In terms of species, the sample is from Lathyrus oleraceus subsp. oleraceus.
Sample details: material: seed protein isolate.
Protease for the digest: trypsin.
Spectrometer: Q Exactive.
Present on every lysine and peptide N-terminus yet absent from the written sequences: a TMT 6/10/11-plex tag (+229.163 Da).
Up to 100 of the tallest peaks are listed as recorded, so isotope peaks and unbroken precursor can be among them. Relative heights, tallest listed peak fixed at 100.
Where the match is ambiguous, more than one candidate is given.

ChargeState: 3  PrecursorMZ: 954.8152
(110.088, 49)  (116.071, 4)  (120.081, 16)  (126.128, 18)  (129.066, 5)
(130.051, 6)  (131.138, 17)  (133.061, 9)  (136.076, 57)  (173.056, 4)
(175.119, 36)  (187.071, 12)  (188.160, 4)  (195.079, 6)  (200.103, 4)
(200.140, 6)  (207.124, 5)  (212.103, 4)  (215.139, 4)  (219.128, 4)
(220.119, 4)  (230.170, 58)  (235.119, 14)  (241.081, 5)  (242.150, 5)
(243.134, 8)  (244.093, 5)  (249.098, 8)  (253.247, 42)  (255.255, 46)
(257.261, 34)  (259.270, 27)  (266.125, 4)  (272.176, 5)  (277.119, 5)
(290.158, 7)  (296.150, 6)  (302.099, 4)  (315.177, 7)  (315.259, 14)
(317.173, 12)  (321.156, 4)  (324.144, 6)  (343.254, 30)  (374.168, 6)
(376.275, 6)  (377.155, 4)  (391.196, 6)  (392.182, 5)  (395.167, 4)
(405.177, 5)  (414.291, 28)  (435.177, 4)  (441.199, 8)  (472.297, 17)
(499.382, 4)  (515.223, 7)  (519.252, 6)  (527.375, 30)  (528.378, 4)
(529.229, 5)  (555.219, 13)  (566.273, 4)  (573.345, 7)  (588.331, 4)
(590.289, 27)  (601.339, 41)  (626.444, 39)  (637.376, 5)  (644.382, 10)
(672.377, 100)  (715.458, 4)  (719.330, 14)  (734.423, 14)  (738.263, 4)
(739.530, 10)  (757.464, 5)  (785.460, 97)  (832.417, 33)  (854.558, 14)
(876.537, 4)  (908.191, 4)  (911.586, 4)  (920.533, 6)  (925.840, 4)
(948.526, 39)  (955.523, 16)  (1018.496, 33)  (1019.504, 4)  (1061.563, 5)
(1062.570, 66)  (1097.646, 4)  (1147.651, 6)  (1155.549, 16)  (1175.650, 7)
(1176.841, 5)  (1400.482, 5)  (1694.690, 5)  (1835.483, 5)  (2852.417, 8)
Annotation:
- 175.119: y(1) +R
- 391.196: y(3) +TD
- 519.252: y(4) +Q
- 590.289: y(5) +A
- 719.330: y(6) +E
- 832.417: y(7) +L
- 1018.496: y(8) +W
- 1155.549: y(9) +H
- 343.254: b(1) +L
- 472.297: b(2) +E
- 601.339: b(3) +E
- 672.377: b(4) +A
- 785.460: b(5) +L
- 948.526: b(6) +Y
- 1062.570: b(7) +N
- 1175.650: b(8) +I
- 374.168: y(3)-NH3
- 315.259: a(1)
- 573.345: a(3)
- 644.382: a(4)
- 757.464: a(5)
- 920.533: a(6)
- 1147.651: a(8)
- 200.103: int AQ
- 215.139: int LE-CO
- 242.150: int IQ
- 243.134: int LE
- 266.125: int QH
- 277.119: int FE
- 296.150: int HW-CO
- 324.144: int HW
- 377.155: int EQH-H2O
- 395.167: int EQH
- 405.177: int QFE
- 566.273: int HWLE
- 120.081: immonium F
- 136.076: immonium Y
- 230.170: whole tag
- 126.128: tag reporter
- 131.138: tag reporter
- 1019.504: y(8) M+1
Best match: LEEALYNIQFEQHWLEAQTDR
Conf.: firm, 99%
Elemental formula: C126[13C]4H193N32[15N]O40
Theoretical neutral mass: 2861.4187 Da
Share of listed intensity explained: 58%
Protein: GOLD domain-containing protein (KIW84_020064, A0A9D4Y8P1)
Organism: Pisum sativum
Precursor neutral mass: 2861.424 Da